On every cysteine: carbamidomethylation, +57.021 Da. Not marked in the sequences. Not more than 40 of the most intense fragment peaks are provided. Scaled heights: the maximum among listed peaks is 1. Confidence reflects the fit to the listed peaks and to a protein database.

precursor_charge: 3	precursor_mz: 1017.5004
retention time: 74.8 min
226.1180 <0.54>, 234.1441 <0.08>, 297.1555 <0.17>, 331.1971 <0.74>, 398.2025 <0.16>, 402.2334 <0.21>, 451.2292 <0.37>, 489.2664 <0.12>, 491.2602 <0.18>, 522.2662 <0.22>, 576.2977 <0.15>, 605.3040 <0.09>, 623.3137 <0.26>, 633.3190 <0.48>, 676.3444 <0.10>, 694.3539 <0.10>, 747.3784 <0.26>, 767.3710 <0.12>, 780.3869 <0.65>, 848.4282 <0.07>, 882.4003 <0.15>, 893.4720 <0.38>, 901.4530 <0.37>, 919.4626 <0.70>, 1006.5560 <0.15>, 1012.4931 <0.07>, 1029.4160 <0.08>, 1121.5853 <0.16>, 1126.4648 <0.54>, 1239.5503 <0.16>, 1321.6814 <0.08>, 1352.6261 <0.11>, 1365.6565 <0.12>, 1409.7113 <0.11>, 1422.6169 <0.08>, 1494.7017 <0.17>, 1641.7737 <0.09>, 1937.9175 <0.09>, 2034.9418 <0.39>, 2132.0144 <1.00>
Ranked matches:
1) ATPQPQPQAPPPAQFEDEDLLFGSSAPSK	99%
Modified residues: none | Calculated monoisotopic mass: 3049.4669 Da | Explained intensity: 79% | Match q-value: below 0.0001 | Species: Sordaria macrospora | Measured neutral mass: 3049.479 Da
Fragment matches:
* 226.1180 = int PQ
* 234.1441 = y2
* 297.1555 = int PQA
* 331.1971 = y3
* 398.2025 = b4
* 402.2334 = y4
* 451.2292 = int PQPQ
* 489.2664 = y5
* 491.2602 = int PQAPP
* 522.2662 = int PQPQA
* 576.2977 = y6
* 605.3040 = b6-18
* 623.3137 = b6
* 633.3190 = y7
* 676.3444 = int PQPQPQ
* 780.3869 = y8
* 848.4282 = b8
* 893.4720 = y9
* 901.4530 = b9-18
* 919.4626 = b9
* 1006.5560 = y10
* 1121.5853 = y11
* 1365.6565 = y13
* 1409.7113 = b14
* 1494.7017 = y14
* 1641.7737 = y15
* 1937.9175 = y18
* 2132.0144 = y20

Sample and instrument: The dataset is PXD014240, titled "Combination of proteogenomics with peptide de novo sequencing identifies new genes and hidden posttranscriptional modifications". The biological source of the sample is Sordaria macrospora. Recorded for this sample: strain: R19027 (wild type); genotype: wild type; genome: PRJNA391581; material: mycelium; time: 7 days; medium: BMM liquid medium; method: trypsin digestion, pH 8. Proteolytic enzyme: trypsin.